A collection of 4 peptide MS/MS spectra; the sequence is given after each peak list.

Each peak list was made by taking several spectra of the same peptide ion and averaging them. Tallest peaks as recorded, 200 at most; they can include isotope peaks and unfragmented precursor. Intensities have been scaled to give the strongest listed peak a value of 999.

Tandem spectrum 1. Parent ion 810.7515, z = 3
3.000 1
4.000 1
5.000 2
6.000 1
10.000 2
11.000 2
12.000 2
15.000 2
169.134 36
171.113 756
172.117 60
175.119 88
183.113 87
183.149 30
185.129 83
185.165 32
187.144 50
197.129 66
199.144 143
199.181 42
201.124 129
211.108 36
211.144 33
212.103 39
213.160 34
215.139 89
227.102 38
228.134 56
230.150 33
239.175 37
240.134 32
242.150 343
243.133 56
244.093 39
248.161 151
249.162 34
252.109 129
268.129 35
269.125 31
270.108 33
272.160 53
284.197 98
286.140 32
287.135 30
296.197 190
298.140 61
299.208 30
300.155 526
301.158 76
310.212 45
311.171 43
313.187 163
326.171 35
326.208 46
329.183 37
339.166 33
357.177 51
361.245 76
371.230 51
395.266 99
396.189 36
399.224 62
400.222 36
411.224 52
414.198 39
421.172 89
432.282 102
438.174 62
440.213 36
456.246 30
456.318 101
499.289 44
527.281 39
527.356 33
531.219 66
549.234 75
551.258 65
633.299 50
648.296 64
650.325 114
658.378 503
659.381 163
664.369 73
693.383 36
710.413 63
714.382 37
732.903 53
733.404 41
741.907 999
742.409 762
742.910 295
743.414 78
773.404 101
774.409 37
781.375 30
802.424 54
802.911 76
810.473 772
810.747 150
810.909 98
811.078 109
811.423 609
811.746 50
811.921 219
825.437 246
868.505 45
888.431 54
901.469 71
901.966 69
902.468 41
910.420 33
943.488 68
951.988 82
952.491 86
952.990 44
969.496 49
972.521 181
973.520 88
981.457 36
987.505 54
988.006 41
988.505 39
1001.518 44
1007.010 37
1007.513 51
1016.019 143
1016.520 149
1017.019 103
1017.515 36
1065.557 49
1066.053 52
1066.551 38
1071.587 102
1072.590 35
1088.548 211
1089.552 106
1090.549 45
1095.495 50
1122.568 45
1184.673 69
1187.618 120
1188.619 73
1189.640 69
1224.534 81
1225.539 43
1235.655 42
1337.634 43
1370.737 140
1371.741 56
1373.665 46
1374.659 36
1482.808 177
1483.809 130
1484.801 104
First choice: GLEVGATGFDPK(pam)VSLDDPEALTK, near certain, 99%
Molecular formula: C107H172N26O38; Calculated mass: 2429.2326 Da; Protein match: Carbamoyl phosphate synthase large chain (carB, P00968)
Assigned peaks: 171.11: b2; 172.12: b2 isotope; 228.13: internal-VGA; 230.15: y2-H2O; 248.16: y2; 249.16: y2 isotope; 268.13: internal-EVG-H2O; 272.16: a3; 286.14: internal-EVG; 287.14: internal-GATG; 298.14: internal-PEA; 300.16: b3; 301.16: b3 isotope; 329.18: internal-VGAT; 357.18: internal-EVGA; 361.25: y3; 371.23: a4; 399.22: b4; 400.22: b4 isotope; 411.22: internal-PEAL; 421.17: internal-TGFD; 432.28: y4; 456.25: b5; 499.29: a6; 527.28: b6; 658.38: y6; 659.38: y6 isotope; 773.40: y7; 774.41: y7 isotope; 810.75: parent+++; 811.08: parent+++ isotope; 888.43: y8; 943.49: y17-H2O++; 1001.52: y9; 1007.51: y19-H2O++; 1088.55: y10; 1089.55: y10 isotope; 1090.55: y10 2nd isotope; 1187.62: y11; 1188.62: y11 isotope; 1189.64: y11 2nd isotope

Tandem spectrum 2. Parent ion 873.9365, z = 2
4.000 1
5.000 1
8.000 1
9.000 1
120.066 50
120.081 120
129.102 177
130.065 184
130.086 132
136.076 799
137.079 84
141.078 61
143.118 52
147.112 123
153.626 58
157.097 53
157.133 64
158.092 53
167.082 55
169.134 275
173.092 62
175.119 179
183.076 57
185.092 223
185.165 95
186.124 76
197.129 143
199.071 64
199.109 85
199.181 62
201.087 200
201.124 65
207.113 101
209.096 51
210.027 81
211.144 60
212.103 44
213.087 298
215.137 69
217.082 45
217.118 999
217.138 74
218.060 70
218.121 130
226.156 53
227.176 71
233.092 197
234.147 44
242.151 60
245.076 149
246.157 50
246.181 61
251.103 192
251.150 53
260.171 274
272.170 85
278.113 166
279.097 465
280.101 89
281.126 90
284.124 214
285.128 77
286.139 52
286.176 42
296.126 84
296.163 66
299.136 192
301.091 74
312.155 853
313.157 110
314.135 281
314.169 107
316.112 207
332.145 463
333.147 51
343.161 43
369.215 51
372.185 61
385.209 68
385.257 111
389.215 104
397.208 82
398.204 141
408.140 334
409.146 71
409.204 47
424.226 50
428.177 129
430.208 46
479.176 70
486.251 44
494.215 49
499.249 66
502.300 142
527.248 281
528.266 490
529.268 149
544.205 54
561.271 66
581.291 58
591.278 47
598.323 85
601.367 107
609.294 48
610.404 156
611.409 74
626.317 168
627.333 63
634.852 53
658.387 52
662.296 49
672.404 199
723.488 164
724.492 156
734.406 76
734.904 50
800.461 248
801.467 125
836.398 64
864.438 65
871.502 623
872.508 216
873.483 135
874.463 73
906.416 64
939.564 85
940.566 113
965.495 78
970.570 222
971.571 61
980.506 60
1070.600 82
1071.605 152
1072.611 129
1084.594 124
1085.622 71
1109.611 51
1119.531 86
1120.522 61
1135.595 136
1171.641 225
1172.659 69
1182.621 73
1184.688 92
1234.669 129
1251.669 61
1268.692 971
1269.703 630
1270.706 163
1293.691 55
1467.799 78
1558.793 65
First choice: YDEAPSNVAQAVIE(me)AR, very likely, 95%
Molecular formula: C75H119N21O27; Calculated mass: 1745.8584 Da; Protein match: Elongation factor G (fusA, P0A6M8)
Assigned peaks: 136.08: Imm-Y; 137.08: Imm-Y isotope; 158.09: y1-NH3; 175.12: y1; 246.16: y2; 251.10: a2; 279.10: b2; 280.10: b2 isotope; 281.13: internal-PSN-H2O; 299.14: internal-PSN; 316.11: internal-DEA; 372.19: y3-NH3; 389.22: y3; 398.20: internal-PSNV; 408.14: b3; 409.15: b3 isotope; 479.18: b4; 502.30: y4; 601.37: y5; 634.85: y12++; 672.40: y6; 800.46: y7; 801.47: y7 isotope; 871.50: y8; 872.51: y8 isotope; 970.57: y9; 971.57: y9 isotope; 1171.64: y11; 1172.66: y11 isotope; 1251.67: y12-NH3; 1268.69: y12; 1269.70: y12 isotope; 1270.71: y12 2nd isotope

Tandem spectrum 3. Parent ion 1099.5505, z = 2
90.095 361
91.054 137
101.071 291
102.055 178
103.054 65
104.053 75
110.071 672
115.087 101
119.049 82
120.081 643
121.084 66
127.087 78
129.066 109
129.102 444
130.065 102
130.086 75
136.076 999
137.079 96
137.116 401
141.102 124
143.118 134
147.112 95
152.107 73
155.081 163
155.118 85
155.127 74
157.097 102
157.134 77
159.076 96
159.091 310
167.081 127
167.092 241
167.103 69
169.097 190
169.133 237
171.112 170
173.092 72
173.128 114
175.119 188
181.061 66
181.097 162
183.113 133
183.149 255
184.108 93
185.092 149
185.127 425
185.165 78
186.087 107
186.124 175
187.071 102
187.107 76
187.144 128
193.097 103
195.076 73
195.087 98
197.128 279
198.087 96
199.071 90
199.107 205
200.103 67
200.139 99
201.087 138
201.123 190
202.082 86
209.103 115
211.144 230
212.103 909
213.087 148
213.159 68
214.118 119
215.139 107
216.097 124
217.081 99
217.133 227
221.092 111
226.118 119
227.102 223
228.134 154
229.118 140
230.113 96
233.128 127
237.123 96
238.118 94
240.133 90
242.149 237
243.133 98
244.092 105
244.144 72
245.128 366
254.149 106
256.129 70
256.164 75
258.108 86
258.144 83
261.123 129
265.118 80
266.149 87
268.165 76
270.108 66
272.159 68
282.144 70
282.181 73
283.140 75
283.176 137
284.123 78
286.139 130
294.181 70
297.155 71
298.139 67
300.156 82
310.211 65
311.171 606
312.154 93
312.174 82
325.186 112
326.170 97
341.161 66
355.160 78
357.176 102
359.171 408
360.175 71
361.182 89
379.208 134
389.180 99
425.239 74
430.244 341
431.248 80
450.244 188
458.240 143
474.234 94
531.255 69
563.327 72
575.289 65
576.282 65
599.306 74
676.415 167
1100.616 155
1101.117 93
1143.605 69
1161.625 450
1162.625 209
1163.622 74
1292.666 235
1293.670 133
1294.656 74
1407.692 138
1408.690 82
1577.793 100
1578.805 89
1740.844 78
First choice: FPNVYGIDMPSATELIAHGR(+10), near certain, 99%
Molecular formula: C92[13C]6H150N22[15N]4O29S; Calculated mass: 2197.0865 Da; Protein match: Amidophosphoribosyltransferase (purF, P0AG16)
Assigned peaks: 102.06: Imm-E; 104.05: Imm-M; 110.07: Imm-H; 120.08: Imm-F; 121.08: Imm-F isotope; 136.08: Imm-Y; 137.08: Imm-Y isotope; 185.13: y1; 217.13: a2; 238.12: internal-PSA-H2O; 242.15: y2; 245.13: b2; 256.13: internal-PSA; 286.14: internal-GID; 311.17: internal-PNV; 312.17: internal-PNV isotope; 341.16: b3-H2O; 357.18: internal-PSAT; 359.17: b3; 360.18: b3 isotope; 379.21: y3; 430.24: a4; 431.25: a4 isotope; 450.24: y4; 458.24: b4; 474.23: internal-PNVY; 531.26: internal-PNVYG; 563.33: y5; 599.31: internal-PSATEL; 676.42: y6; 1143.61: y11-H2O; 1161.63: y11; 1162.63: y11 isotope; 1163.62: y11 2nd isotope; 1292.67: y12; 1293.67: y12 isotope; 1294.66: y12 2nd isotope; 1407.69: y13; 1408.69: y13 isotope; 1577.79: y15; 1578.81: y15 isotope

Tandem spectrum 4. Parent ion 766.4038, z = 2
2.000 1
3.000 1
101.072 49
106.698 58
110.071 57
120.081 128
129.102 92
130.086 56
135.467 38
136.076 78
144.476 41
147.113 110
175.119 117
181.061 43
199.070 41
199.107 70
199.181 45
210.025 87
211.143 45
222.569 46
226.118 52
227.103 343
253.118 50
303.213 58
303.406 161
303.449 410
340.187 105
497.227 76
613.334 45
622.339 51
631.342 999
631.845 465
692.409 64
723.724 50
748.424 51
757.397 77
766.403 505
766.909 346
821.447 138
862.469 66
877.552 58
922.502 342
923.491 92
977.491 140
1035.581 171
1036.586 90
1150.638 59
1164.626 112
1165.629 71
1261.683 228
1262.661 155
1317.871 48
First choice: (fo)-ELPELTEEFIKR, near certain, 99%
Molecular formula: C69H110N16O23; Calculated mass: 1530.7930 Da
Assigned peaks: 120.08: Imm-F; 175.12: y1; 199.11: internal-PE-CO; 211.14: internal-LP; 227.10: internal-PE; 253.12: b2-H2O; 303.21: y2; 340.19: a3; 497.23: b4; 622.34: y10-H2O++; 631.34: y10++; 631.85: y10++ isotope; 692.41: y5; 757.40: parent-H2O++; 766.40: parent++; 766.91: parent++ isotope; 821.45: y6; 922.50: y7; 923.49: y7 isotope; 1035.58: y8; 1036.59: y8 isotope; 1164.63: y9; 1165.63: y9 isotope; 1261.68: y10

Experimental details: The biological material was derived from Escherichia coli. Fragment ions were generated by HCD.